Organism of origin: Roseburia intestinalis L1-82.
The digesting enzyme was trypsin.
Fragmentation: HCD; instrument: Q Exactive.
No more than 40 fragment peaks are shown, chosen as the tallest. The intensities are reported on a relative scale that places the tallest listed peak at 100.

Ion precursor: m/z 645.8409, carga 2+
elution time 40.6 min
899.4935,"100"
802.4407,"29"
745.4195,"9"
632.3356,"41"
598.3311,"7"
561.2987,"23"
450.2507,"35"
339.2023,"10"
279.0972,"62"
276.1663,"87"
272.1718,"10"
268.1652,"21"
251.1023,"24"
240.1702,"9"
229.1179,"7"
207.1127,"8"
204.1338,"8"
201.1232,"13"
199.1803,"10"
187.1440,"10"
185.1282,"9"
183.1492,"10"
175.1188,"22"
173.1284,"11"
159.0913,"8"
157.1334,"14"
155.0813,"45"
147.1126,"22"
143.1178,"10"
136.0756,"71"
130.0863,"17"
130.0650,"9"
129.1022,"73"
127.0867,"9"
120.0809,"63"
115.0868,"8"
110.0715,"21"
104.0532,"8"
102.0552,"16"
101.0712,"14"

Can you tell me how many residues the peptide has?
Its length is 12 residues.

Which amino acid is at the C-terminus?
R = arginine.

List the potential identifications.
#1 YDIPGIAGIDTR [very strong, 99%]

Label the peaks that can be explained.
127.0867 -> PG-CO internal; 136.0756 -> imm(Y); 155.0813 -> PG internal; 157.1334 -> IA-CO internal; 175.1188 -> y1; 185.1282 -> IA internal; 201.1232 -> DI-CO internal; 229.1179 -> DI internal; 251.1023 -> a2; 268.1652 -> IPG internal; 276.1663 -> y2; 279.0972 -> b2; 339.2023 -> PGIA internal; 450.2507 -> y9^2; 561.2987 -> y5; 632.3356 -> y6; 745.4195 -> y7; 802.4407 -> y8; 899.4935 -> y9

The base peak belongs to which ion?
The signal at m/z 899.4935 corresponds to y9, namely the last 9 residues (PGIAGIDTR), charge 1+.

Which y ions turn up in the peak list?
y1, y2, y5, y6, y7, y8 and y9.